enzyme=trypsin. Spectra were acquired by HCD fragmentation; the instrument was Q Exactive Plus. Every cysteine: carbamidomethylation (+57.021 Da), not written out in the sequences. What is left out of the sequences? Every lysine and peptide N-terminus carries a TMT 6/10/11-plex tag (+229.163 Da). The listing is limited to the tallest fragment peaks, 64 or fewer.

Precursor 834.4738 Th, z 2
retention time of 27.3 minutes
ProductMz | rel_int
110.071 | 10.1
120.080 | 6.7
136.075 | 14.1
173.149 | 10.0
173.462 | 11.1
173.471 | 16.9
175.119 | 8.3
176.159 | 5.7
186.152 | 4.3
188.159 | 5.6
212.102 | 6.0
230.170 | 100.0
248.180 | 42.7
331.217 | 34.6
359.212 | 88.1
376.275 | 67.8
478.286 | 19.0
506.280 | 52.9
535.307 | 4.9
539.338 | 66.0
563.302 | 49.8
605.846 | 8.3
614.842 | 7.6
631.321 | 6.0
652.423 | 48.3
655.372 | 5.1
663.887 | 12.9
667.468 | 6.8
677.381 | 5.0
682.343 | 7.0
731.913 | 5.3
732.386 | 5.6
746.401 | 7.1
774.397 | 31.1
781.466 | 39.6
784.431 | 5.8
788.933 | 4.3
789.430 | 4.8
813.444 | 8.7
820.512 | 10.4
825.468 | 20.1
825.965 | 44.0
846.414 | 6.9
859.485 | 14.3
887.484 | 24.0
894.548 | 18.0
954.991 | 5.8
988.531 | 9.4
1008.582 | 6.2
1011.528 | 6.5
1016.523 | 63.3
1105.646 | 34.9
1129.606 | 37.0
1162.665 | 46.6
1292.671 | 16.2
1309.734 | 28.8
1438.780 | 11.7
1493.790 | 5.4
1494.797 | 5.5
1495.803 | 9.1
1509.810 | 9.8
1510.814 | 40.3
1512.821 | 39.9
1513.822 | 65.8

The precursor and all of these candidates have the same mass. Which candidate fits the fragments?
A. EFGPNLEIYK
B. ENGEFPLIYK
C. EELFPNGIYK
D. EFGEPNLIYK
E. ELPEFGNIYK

Best fit: A

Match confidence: 0.99
Fragment matches: 120.080 -> immonium F, 136.075 -> immonium Y, 212.102 -> internal-PN, 230.170 -> intact tag, 331.217 -> a1, 359.212 -> b1, 376.275 -> y1, 478.286 -> a2, 506.280 -> b2, 535.307 -> a3, 539.338 -> y2, 563.302 -> b3, 652.423 -> y3, 655.372 -> y9++, 746.401 -> a5, 774.397 -> b5, 781.466 -> y4, 825.468 -> prec-H2O++, 825.965 -> prec-NH3++, 859.485 -> a6, 887.484 -> b6, 894.548 -> y5, 988.531 -> a7, 1008.582 -> y6, 1016.523 -> b7, 1105.646 -> y7, 1129.606 -> b8, 1162.665 -> y8, 1292.671 -> b9, 1309.734 -> y9